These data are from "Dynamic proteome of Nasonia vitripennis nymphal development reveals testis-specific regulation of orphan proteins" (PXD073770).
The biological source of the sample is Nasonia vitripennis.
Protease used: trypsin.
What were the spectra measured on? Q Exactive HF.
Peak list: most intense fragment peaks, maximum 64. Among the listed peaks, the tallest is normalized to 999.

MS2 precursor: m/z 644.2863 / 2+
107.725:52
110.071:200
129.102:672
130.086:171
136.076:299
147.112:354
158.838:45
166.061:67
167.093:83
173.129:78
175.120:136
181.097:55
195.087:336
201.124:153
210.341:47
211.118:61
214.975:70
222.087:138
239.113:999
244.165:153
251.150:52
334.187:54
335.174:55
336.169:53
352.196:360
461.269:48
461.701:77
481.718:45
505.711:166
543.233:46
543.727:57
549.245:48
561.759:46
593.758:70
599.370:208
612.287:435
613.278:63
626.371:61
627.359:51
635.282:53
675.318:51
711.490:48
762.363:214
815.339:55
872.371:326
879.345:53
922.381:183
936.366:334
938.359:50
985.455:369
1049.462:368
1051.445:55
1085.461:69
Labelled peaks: 147.112: y1 | 335.174: y3 | 879.345: y7 | 936.366: y8 | 1049.462: y9 | 593.758: y10 2+ | 239.113: b2 | 352.196: b3 | 675.318: b6 | 505.711: b9 2+ | 129.102: y1-H2O | 130.086: y1-NH3 | 872.371: y8-CH4SO | 985.455: y9-CH4SO | 561.759: y10-CH4SO 2+ | 334.187: b3-H2O | 211.118: a2 | 612.287: precursor-CH4SO 2+ | 635.282: precursor-H2O 2+ | 110.071: imm. H
Putative IDs:
1. THLGHEM[+15.9949]MGMK, tentative, 50%
2. THLGHEMM[+15.9949]GMK, tentative, 50%
The doubt is over which residue is modified.
Neutral mass: 1286.558 Da